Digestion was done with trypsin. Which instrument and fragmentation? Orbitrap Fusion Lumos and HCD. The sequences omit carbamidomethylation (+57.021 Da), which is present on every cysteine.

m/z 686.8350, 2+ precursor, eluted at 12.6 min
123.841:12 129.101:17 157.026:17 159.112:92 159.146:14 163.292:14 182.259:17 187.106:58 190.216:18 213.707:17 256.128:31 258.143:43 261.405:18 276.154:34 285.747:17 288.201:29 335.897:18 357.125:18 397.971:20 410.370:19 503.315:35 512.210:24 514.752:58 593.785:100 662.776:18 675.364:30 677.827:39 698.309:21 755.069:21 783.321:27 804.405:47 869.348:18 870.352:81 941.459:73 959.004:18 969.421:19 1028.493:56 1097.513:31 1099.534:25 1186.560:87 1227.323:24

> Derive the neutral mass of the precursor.
Computed: 1371.655 Da. Method: (m/z − 1.00728) × 2.

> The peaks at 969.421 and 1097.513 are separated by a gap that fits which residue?
Observed 128.092, residue mass 128.095, matched to lysine (K).

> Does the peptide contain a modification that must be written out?
Nope.

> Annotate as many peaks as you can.
129.10: y1-H2O, 159.11: a2, 187.11: b2, 256.13: b3-H2O, 258.14: y2-H2O, 276.15: y2, 503.32: y4, 514.75: y9(2+), 593.79: y11(2+), 675.36: y6, 677.83: precursor-H2O(2+), 698.31: b7, 804.41: y7, 870.35: b9, 941.46: y8, 969.42: b10, 1028.49: y9, 1097.51: b11, 1099.53: y10, 1186.56: y11

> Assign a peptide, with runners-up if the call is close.
SVSASHEGDVKEK, 0.99

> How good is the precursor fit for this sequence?
Theoretical m/z 686.8388; mass error -5.5 ppm.

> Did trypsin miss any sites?
1 missed: after K11.

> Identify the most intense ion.
m/z 593.785 = y11(2+); the last 11 residues (SASHEGDVKEK), charge 2+.

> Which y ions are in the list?
y2, y4, y6, y7, y8, y9, y10 and y11.